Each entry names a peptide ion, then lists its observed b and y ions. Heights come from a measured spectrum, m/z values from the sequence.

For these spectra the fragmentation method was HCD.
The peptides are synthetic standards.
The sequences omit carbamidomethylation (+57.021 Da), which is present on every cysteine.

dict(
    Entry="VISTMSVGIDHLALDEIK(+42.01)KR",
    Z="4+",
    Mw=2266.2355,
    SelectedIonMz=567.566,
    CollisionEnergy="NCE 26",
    ions=[(175.119, 2, "y1"), (213.160, 27, "b2"), (293.705, 2, "y4²⁺"), (300.192, 2, "b3"), (358.227, 5, "y5²⁺"), (473.319, 2, "y3"), (507.801, 2, "y8²⁺"), (517.295, 8, "y13³⁺"), (550.318, 8, "y14³⁺"), (579.328, 14, "y15³⁺"), (586.404, 1, "y4"), (623.008, 29, "y16³⁺"), (632.872, 9, "y10²⁺"), (656.691, 7, "y17³⁺"), (685.702, 50, "y18³⁺"), (690.386, 15, "y11²⁺"), (715.446, 5, "y5"), (719.392, 4, "b14²⁺"), (723.396, 4, "y19³⁺"), (746.928, 9, "y12²⁺"), (775.438, 100, "y13²⁺"), (824.973, 34, "y14²⁺"), (830.473, 4, "y6"), (868.489, 81, "y15²⁺"), (934.009, 46, "y16²⁺"), (943.557, 4, "y7"), (984.533, 7, "y17²⁺"), (1014.594, 6, "y8")]
)

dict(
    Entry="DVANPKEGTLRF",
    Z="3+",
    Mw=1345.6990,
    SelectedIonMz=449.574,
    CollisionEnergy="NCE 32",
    ions=[(166.086, 48, "y1"), (215.103, 22, "b2"), (286.140, 4, "b3"), (322.187, 3, "y2"), (425.743, 19, "y7²⁺"), (435.271, 6, "y3"), (474.269, 100, "y8²⁺"), (531.291, 15, "y9²⁺"), (536.319, 6, "y4"), (566.809, 29, "y10²⁺"), (593.341, 42, "y5"), (722.383, 83, "y6"), (850.478, 19, "y7"), (947.531, 34, "y8")]
)

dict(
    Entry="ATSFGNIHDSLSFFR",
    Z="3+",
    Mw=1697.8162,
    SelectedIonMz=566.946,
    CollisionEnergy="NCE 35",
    ions=[(173.092, 55, "b2"), (175.119, 23, "y1"), (322.187, 10, "y2"), (469.256, 13, "y3"), (504.749, 88, "y8²⁺"), (556.288, 36, "y4"), (561.291, 21, "y9²⁺"), (618.312, 16, "y10²⁺"), (646.823, 100, "y11²⁺"), (669.372, 13, "y5"), (720.357, 60, "y12²⁺"), (756.404, 63, "y6"), (763.873, 81, "y13²⁺"), (814.397, 6, "y14²⁺"), (871.431, 88, "y7"), (1008.490, 95, "y8"), (1121.574, 11, "y9"), (1235.617, 3, "y10"), (1292.638, 8, "y11")]
)

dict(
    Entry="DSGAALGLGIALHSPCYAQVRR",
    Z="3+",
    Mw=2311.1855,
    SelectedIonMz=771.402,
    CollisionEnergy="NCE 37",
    ions=[(175.119, 35, "y1"), (203.066, 9, "b2"), (260.088, 26, "b3"), (331.125, 29, "b4"), (402.162, 20, "b5"), (525.269, 7, "y8²⁺"), (637.315, 15, "y10²⁺"), (685.352, 5, "b8"), (693.857, 10, "y11²⁺"), (729.375, 28, "y12²⁺"), (814.428, 50, "y14²⁺"), (870.970, 16, "y15²⁺"), (899.481, 100, "y16²⁺"), (956.023, 51, "y17²⁺"), (991.541, 44, "y18²⁺"), (1027.060, 6, "y19²⁺"), (1049.531, 11, "y8"), (1055.571, 10, "y20²⁺"), (1136.563, 12, "y9")]
)

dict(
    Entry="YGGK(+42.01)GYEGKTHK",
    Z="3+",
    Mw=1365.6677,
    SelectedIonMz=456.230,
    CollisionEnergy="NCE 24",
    ions=[(147.113, 5, "y1"), (221.092, 11, "b2"), (284.172, 1, "y2"), (285.672, 7, "y5²⁺"), (385.219, 2, "y3"), (448.219, 3, "b4"), (460.235, 9, "y8²⁺"), (505.241, 3, "b5"), (545.288, 5, "y9²⁺"), (570.336, 6, "y5"), (573.799, 33, "y10²⁺"), (602.309, 100, "y11²⁺"), (610.788, 4, "b11²⁺"), (668.304, 2, "b6"), (699.378, 3, "y6"), (797.346, 1, "b7"), (919.463, 3, "y8")]
)

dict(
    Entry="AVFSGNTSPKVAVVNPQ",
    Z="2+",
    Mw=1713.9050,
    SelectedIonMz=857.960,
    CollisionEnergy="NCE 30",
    ions=[(147.076, 26, "y1"), (171.113, 4, "b2"), (244.129, 100, "y2"), (318.181, 2, "b3"), (358.172, 9, "y3"), (405.213, 1, "b4"), (576.278, 2, "b6"), (677.325, 2, "b7"), (764.357, 2, "b8"), (989.505, 2, "b10"), (1088.573, 4, "b11"), (1159.611, 6, "b12"), (1258.679, 5, "b13"), (1357.747, 4, "b14"), (1471.790, 12, "b15")]
)